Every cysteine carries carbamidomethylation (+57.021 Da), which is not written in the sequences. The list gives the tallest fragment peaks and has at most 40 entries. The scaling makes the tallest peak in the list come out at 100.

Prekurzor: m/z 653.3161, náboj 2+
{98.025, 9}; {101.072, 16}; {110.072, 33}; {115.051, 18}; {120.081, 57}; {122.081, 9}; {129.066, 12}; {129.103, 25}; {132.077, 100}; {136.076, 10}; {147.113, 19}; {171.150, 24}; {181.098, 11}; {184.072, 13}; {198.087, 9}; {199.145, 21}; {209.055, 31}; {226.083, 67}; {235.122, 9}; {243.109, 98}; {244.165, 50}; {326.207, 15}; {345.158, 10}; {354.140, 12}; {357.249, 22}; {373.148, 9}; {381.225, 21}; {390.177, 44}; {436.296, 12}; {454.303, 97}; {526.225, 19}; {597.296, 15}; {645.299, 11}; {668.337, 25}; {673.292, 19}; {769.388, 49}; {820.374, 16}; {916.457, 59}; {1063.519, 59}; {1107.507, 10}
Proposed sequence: NQFFTASEHPK
Confidence in the match: 99%
Other contenders: none close
Chemical formula: C59H84N16O18; Theoretical neutral mass: 1304.6149 Da; Mass error: +2.1 ppm; Explained intensity: 57%; Cleavages seen: 8 of 10; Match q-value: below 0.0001; Measured neutral mass: 1304.618 Da
Peaks accounted for:
- 101.072: immonium Q
- 110.072: immonium H
- 120.081: immonium F
- 129.103: y1-H2O
- 147.113: y1
- 226.083: b2-NH3
- 235.122: int HP
- 243.109: b2
- 244.165: y2
- 354.140: int SEH
- 373.148: b3-NH3
- 381.225: y3
- 390.177: b3
- 597.296: y5
- 668.337: y6
- 769.388: y7
- 916.457: y8
- 1063.519: y9

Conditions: enzyme=trypsin. How were the ions fragmented? By HCD.